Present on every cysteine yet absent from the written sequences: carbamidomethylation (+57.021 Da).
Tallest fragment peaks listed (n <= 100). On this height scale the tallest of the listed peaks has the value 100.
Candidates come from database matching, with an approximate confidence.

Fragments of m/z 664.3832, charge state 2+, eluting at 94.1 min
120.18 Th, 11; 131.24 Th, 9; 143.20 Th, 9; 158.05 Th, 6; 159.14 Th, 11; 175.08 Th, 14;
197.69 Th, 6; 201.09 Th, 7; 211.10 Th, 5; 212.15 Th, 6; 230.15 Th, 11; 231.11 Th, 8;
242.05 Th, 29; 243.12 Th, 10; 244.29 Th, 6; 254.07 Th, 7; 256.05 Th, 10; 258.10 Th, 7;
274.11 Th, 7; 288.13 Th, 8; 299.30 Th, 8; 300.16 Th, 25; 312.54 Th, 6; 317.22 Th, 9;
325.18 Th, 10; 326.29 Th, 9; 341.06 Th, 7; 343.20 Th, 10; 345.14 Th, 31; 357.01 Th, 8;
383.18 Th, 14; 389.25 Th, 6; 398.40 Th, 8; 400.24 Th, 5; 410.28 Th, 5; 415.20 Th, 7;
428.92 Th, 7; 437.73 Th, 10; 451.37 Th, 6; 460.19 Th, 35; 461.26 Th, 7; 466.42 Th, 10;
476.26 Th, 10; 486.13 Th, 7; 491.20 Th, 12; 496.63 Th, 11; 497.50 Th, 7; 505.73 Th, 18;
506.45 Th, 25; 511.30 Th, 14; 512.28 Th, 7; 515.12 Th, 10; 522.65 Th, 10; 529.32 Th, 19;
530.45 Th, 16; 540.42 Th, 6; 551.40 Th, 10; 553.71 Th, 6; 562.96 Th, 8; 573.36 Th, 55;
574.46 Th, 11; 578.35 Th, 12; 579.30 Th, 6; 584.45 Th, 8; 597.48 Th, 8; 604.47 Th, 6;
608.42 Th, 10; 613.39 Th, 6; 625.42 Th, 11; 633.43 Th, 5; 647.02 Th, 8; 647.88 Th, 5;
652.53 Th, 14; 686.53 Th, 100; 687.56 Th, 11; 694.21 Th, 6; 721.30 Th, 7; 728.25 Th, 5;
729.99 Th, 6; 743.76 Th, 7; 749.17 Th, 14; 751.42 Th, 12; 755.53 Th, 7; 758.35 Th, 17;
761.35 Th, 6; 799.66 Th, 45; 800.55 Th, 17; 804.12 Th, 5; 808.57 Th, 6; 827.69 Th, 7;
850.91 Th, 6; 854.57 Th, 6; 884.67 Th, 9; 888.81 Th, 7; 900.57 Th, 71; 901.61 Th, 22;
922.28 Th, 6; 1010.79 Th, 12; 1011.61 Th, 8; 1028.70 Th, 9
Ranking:
- ADLQTILLDAVR (confidence 99%)
Monoisotopic mass: 1326.7507 Da; Error: +0.9 ppm; Matched intensity: 44%; Cleavages seen: 9 of 11; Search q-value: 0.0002; Order not fixed by the main ion series: A1-L3
Fragment assignments: 158.05: y1-17, 159.14: a2, 175.08: y1, 274.11: y2, 300.16: b3, 345.14: y3, 410.28: b4-18, 460.19: y4, 461.26: y4 M+1, 511.30: b5-18, 515.12: y9^2, 529.32: b5, 573.36: y5, 574.46: y5 M+1, 625.42: b6-17, 686.53: y6, 687.56: y6 M+1, 755.53: b7, 799.66: y7, 800.55: y7 M+1, 900.57: y8, 901.61: y8 M+1, 1028.70: y9

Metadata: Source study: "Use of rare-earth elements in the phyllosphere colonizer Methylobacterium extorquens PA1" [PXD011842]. Sample organism: Methylorubrum extorquens PA1. Recorded for this sample: strain: PA1; material: bacterial cells. Enzymatic digestion was performed using trypsin. Acquisition details: instrument Orbitrap Fusion, fragmentation HCD. Fragment masses are of low resolution, good to about 0.5 m/z.